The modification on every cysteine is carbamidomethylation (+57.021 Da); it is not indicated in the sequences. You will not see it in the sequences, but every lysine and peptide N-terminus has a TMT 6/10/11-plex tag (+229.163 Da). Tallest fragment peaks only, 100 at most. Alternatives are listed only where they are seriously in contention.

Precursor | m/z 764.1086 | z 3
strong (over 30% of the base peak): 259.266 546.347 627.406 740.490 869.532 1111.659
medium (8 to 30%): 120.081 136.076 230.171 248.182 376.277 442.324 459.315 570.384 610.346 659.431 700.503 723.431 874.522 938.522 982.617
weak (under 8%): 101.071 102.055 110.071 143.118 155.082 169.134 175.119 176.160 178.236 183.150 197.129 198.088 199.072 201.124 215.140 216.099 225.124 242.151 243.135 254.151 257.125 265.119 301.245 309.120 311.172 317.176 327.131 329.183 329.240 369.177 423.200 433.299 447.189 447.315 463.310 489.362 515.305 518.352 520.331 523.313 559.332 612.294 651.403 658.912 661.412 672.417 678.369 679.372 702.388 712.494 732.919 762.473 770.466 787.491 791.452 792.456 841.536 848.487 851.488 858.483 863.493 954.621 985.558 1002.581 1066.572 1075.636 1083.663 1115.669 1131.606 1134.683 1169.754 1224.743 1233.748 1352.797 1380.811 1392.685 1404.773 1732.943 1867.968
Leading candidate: VLQGLEIELQSQLSM(+15.99)K [0.99]
Mass error: +0.9 ppm
Explained intensity: 68%
Bond coverage: 15 of 15
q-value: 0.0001
Protein: Keratin, type I cytoskeletal 16 (KRT16, P08779)
Taxon: Homo sapiens
Stretches of unproven order: none
Peak labels: 101.071: immonium Q; 102.055: immonium E; 198.088: internal-QS-18; 201.124: internal-LS; 215.140: internal-LE-28; 216.099: internal-QS; 225.124: internal-LE-18; 230.171: cleaved tag; 242.151: internal-LQ; 243.135: internal-LE; 301.245: a1; 311.172: internal-LQS-18; 329.183: internal-LQS; 329.240: b1; 376.277: y1; 442.324: b2; 459.315: y2-64; 523.313: y2; 546.347: y3-64; 570.384: b3; 610.346: y3; 627.406: b4; 659.431: y4-64; 702.388: y10-18(2+); 712.494: a5; 723.431: y4; 740.490: b5; 787.491: y5-64; 841.536: a6; 851.488: y5; 869.532: b6; 874.522: y6-64; 938.522: y6; 954.621: a7; 982.617: b7; 1002.581: y7-64; 1066.572: y7; 1083.663: a8; 1111.659: b8; 1115.669: y8-64; 1224.743: b9; 1352.797: b10; 1404.773: y10-17

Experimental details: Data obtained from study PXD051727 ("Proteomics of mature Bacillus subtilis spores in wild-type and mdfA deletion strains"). Biological source: Bacillus subtilis PY79. Conditions of this sample: strain: PY79; material: mature spores; extract: high pH reversed-phase peptide fraction; fraction: 5. Proteins were subjected to digestion with trypsin. MS/MS acquired on Orbitrap Fusion.